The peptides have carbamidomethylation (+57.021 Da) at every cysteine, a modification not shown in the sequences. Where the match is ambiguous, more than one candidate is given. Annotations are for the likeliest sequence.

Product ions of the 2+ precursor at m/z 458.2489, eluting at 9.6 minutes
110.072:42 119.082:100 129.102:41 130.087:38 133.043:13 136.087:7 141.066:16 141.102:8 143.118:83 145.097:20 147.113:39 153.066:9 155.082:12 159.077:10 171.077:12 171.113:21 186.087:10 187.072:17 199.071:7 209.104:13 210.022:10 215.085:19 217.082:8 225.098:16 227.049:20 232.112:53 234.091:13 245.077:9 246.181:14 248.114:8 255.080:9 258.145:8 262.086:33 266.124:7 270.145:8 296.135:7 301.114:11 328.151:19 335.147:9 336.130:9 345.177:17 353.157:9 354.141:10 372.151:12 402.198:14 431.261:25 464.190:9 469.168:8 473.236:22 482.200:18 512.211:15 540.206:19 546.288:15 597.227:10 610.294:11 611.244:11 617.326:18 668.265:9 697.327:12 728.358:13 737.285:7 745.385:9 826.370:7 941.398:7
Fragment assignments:
129.102 y1-H2O
130.087 y1-NH3
143.118 a2
147.113 y1
171.113 b2
246.181 y2
301.114 int. DGQ
372.151 int. QADG
431.261 y4
546.288 y5
617.326 y6
728.358 y7-NH3
745.385 y7
Best match: AVQADGQVK 99%
Mods: none | Theoretical neutral mass: 914.4821 Da | Share of listed intensity explained: 30% | Cleavages seen: 6 of 8 | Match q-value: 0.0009 | Protein match: Programmed cell death 6-interacting protein (Pdcd6ip, Q9WU78) | Position in protein: 502-510

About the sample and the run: Taxonomy: Mus musculus. Recorded for this sample: strain: C57BL/6J; material: isolated lung alveolar type 2 cells; genotype: wild type (WT/CreERT). Protease used: trypsin. The instrument in this experiment was Q Exactive HF; ions were fragmented by HCD.